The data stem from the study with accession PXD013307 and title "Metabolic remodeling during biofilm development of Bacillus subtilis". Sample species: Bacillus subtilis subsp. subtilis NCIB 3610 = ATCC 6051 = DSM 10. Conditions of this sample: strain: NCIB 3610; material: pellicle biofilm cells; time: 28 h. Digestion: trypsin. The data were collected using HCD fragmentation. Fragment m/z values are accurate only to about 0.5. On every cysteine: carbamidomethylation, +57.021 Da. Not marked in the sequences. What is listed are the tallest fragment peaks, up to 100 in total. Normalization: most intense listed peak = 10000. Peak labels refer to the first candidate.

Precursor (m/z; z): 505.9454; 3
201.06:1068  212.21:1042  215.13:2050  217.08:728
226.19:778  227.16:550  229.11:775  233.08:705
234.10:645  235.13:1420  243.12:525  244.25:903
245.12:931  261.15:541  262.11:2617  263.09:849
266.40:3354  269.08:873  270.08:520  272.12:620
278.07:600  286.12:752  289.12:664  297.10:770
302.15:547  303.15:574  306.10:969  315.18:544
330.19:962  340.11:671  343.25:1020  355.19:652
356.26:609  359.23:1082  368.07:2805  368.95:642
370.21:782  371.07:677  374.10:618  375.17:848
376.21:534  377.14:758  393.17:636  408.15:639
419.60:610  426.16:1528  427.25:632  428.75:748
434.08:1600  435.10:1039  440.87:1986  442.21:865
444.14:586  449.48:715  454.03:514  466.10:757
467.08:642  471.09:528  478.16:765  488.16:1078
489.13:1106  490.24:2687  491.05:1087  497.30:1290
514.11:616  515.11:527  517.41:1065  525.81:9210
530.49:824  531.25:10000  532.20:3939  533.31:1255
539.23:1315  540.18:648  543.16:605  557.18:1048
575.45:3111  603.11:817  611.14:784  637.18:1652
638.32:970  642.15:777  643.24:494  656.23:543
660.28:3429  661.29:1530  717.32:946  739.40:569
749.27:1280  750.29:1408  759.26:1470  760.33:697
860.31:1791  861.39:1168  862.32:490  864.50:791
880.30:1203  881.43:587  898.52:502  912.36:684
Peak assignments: 306.10 is y2 +MR, 377.14 is y3 +A, 434.08 is y4 +G, 531.25 is y5 +P, 266.40 is y5^2, 660.28 is y6 +E, 759.26 is y7 +V, 860.31 is y8 +T, 215.13 is b2 +TI, 286.12 is b3 +A, 444.14 is b5 +SA, 557.18 is b6 +L, 656.23 is b7 +V, 426.16 is b5-18, 539.23 is b6-18, 532.20 is y5 M+1, 661.29 is y6 M+1, 760.33 is y7 M+1, 861.39 is y8 M+1
Rank 1: TIASALVTVEPGAMR
Reliability: 0.99
Formula: C65H114N18O21S | Precursor mass error: +1.1 ppm | From protein: Oxalate decarboxylase OxdC (oxdC, O34714) | Position in protein: 256-270 | Species: Bacillus subtilis | Residues the ladder does not order: T1-I2, S4-A5, M14-R15